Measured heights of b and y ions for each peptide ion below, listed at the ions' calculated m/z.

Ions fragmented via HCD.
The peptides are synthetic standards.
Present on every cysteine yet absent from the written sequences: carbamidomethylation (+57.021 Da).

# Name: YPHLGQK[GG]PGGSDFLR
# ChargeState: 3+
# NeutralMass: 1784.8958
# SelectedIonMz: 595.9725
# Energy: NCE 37
848.426 (100)[y8] 751.373 (51)[y7] 435.271 (22)[y3] 175.119 (20)[y1] 694.352 (19)[y6]
424.717 (15)[y8^2+] 696.346 (10)[b6] 398.182 (9)[b3] 550.298 (8)[y4] 637.330 (8)[y5]
511.266 (6)[b4] 1275.644 (4)[y11] 261.123 (3)[b2] 288.203 (3)[y2] 938.484 (3)[b7]
1090.564 (2)[y9] 1388.728 (2)[y12]
END

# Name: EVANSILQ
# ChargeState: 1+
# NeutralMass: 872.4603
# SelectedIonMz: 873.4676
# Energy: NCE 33
260.160 (100)[y2] 501.230 (84)[b5] 147.076 (45)[y1] 229.118 (41)[b2] 300.155 (36)[b3]
414.198 (30)[b4] 614.314 (20)[b6]
END

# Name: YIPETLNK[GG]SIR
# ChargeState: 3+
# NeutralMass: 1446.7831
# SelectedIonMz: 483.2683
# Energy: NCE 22
586.325 (100)[y9^2+] 277.155 (9)[b2] 945.548 (3)[y7] 375.235 (1)[y3] 642.867 (1)[y10^2+]
731.416 (1)[y5]
END

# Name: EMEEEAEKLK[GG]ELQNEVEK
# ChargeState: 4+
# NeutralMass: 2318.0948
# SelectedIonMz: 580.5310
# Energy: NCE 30
618.309 (100)[y5] 746.368 (66)[y6] 836.449 (60)[y13^2+] 900.971 (49)[y14^2+] 736.409 (45)[y11^2+]
147.113 (44)[y1] 800.931 (44)[y12^2+] 375.224 (36)[y3] 276.155 (34)[y2] 859.452 (34)[y7]
988.495 (31)[y8] 504.266 (29)[y4] 615.820 (27)[y9^2+] 261.090 (18)[b2] 672.362 (18)[y10^2+]
557.969 (17)[y13^3+] 965.492 (15)[y15^2+] 430.230 (11)[y7^2+] 687.011 (8)[y16^3+] 373.688 (6)[y6^2+]
600.983 (6)[y14^3+] 643.997 (5)[y15^3+] 1030.013 (5)[y16^2+] 390.133 (4)[b3] 1230.632 (3)[y9]
END

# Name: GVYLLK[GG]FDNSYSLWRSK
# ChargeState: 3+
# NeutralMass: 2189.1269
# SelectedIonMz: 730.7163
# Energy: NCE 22
879.452 (100)[y13^2+] 822.910 (85)[y12^2+] 935.994 (63)[y14^2+] 1017.526 (59)[y15^2+] 320.160 (58)[b3]
701.841 (51)[y11^2+] 433.245 (32)[b4] 546.329 (18)[b5] 157.097 (15)[b2] 628.307 (11)[y10^2+]
776.441 (11)[y6] 788.466 (11)[b6] 570.793 (8)[y9^2+] 576.325 (8)[y4] 390.246 (4)[y3]
689.409 (4)[y5] 388.724 (3)[y6^2+] 470.256 (3)[y7^2+] 513.772 (3)[y8^2+] 939.505 (3)[y7]
1050.562 (3)[b8] 147.113 (1)[y1] 345.208 (1)[y5^2+]
END

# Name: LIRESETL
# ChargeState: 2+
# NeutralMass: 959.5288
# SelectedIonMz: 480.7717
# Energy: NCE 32
728.394 (100)[b6] 829.441 (48)[b7] 132.102 (42)[y1] 233.150 (30)[y2] 734.368 (22)[y6]
599.351 (16)[b5] 847.452 (8)[y7] 383.277 (7)[b3] 512.319 (5)[b4] 227.175 (4)[b2]
364.701 (3)[b6^2+] 415.224 (3)[b7^2+] 300.179 (1)[b5^2+]
END

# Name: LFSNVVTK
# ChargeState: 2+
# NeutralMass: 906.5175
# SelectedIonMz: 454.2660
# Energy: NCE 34
647.372 (100)[y6] 794.441 (43)[y7] 248.160 (37)[y2] 347.229 (32)[y3] 147.113 (14)[y1]
261.160 (12)[b2] 446.297 (9)[y4] 560.340 (9)[y5] 397.724 (2)[y7^2+]
END

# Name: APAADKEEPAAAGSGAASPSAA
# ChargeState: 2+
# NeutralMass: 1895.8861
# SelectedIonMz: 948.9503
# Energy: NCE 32
345.177 (100)[y4] 432.209 (24)[y5] 812.378 (24)[b8] 240.134 (12)[b3] 1552.724 (11)[b18]
1051.505 (10)[b11] 248.124 (9)[y3] 662.312 (9)[b15^2+] 697.831 (9)[b16^2+] 1122.543 (9)[b12]
169.097 (8)[b2] 311.171 (7)[b4] 426.198 (7)[b5] 683.336 (7)[b7] 980.468 (7)[b10]
1465.692 (7)[b17] 554.293 (6)[b6] 561.775 (5)[b12^2+] 526.256 (4)[b11^2+] 590.286 (4)[b13^2+]
733.350 (4)[b17^2+] 1394.655 (4)[b16] 161.092 (3)[y2] 633.802 (3)[b14^2+] 776.866 (3)[b18^2+]
909.431 (3)[b9] 1085.522 (3)[y14] 1266.596 (3)[b14] 503.246 (2)[y6] 631.305 (2)[y8]
775.358 (2)[y10] 846.395 (2)[y11] 1179.564 (2)[b13] 1323.618 (2)[b15]
END

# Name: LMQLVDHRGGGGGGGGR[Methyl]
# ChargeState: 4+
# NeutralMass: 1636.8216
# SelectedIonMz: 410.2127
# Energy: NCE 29
469.737 (100)[y11^2+] 633.327 (46)[y14^2+] 576.784 (41)[y13^2+] 527.250 (34)[y12^2+] 313.494 (8)[y11^3+]
373.190 (8)[b3] 645.306 (8)[y9] 401.207 (7)[y10^2+] 508.920 (7)[y16^3+] 697.356 (7)[y15^2+]
303.178 (6)[y3] 360.199 (6)[y4] 422.553 (6)[y14^3+] 351.836 (5)[y12^3+] 384.859 (5)[y13^3+]
246.156 (4)[y2] 465.240 (4)[y15^3+] 152.092 (3)[y3^2+] 180.603 (3)[y4^2+] 245.132 (3)[b2]
417.220 (3)[y5] 189.135 (2)[y1] 588.285 (1)[y8]
END

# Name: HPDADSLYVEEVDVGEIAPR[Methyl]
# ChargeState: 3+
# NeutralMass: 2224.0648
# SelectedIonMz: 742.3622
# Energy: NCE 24
656.373 (100)[y6] 870.468 (49)[y8] 899.389 (41)[b8] 998.458 (41)[b9] 736.326 (39)[b7]
286.187 (37)[y2] 564.254 (32)[b10^2+] 628.775 (32)[b11^2+] 357.224 (26)[y3] 499.733 (24)[b9^2+]
678.309 (23)[b12^2+] 1256.543 (23)[b11] 735.823 (20)[b13^2+] 755.441 (18)[y7] 785.357 (18)[b14^2+]
470.309 (17)[y4] 599.351 (17)[y5] 1127.500 (17)[b10] 969.536 (15)[y9] 1470.638 (13)[b13]
813.868 (11)[b15^2+] 1098.579 (9)[y10] 450.198 (8)[b8^2+] 1227.622 (4)[y11] 189.135 (3)[y1]
485.272 (3)[y9^2+] 1355.611 (3)[b12]
END

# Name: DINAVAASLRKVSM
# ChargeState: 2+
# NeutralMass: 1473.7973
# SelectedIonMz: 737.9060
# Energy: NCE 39
962.545 (100)[y9] 343.161 (76)[b3] 414.198 (44)[b4] 1061.614 (36)[y10] 891.508 (34)[y8]
229.118 (32)[b2] 820.471 (18)[y7] 1132.651 (16)[y11] 1246.694 (11)[y12] 620.355 (6)[y5]
733.439 (5)[y6] 237.090 (4)[y2] 464.254 (4)[y4] 481.776 (4)[y9^2+] 150.058 (3)[y1]
513.267 (3)[b5] 531.310 (3)[y10^2+] 446.258 (2)[y8^2+] 566.829 (2)[y11^2+] 584.304 (2)[b6]
623.850 (2)[y12^2+] 1139.653 (2)[b11] 619.864 (1)[b12^2+]
END

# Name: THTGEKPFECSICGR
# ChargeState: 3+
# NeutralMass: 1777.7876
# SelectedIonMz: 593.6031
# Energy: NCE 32
239.114 (100)[b2] 1125.482 (69)[y9] 770.848 (68)[y13^2+] 752.318 (36)[y6] 592.287 (25)[y5]
881.360 (24)[y7] 563.244 (21)[y9^2+] 627.292 (20)[y10^2+] 720.324 (19)[y12^2+] 1028.429 (15)[y8]
505.255 (14)[y4] 594.261 (14)[b10^2+] 392.171 (13)[y3] 340.162 (12)[b3] 232.140 (7)[y2]
175.119 (6)[y1] 526.226 (5)[b5] 654.321 (4)[b6] 376.663 (3)[y6^2+] 253.131 (2)[y4^2+]
449.725 (2)[b8^2+] 691.813 (2)[y11^2+] 839.377 (2)[y14^2+]
END

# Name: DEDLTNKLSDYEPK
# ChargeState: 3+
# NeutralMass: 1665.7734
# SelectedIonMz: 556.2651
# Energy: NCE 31
244.166 (100)[y2] 711.859 (75)[y12^2+] 245.077 (65)[b2] 738.330 (52)[y6] 360.104 (39)[b3]
851.415 (31)[y7] 597.804 (30)[y10^2+] 536.271 (27)[y4] 654.346 (26)[y11^2+] 651.298 (17)[y5]
547.280 (16)[y9^2+] 147.113 (11)[y1] 490.258 (11)[y8^2+] 979.509 (8)[y8] 1093.552 (8)[y9]
776.380 (4)[y13^2+] 373.208 (3)[y3] 1194.600 (3)[y10] 473.188 (2)[b4]
END

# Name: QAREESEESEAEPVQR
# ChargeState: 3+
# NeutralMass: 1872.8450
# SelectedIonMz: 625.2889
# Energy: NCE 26
499.299 (100)[y4] 699.378 (62)[y6] 628.341 (40)[y5] 588.244 (26)[b10^2+] 250.153 (23)[y4^2+]
959.406 (23)[b8] 480.207 (20)[b8^2+] 623.763 (19)[b11^2+] 830.364 (19)[b7] 915.453 (19)[y8]
828.421 (16)[y7] 523.723 (14)[b9^2+] 175.119 (8)[y1] 1046.438 (8)[b9] 1175.481 (8)[b10]
688.284 (7)[b12^2+] 415.686 (6)[b7^2+] 614.289 (5)[b5] 701.321 (5)[b6] 303.178 (4)[y2]
458.230 (4)[y8^2+] 1246.518 (4)[b11] 402.246 (3)[y3] 1044.496 (3)[y9] 1375.561 (3)[b12]
350.193 (2)[y6^2+]
END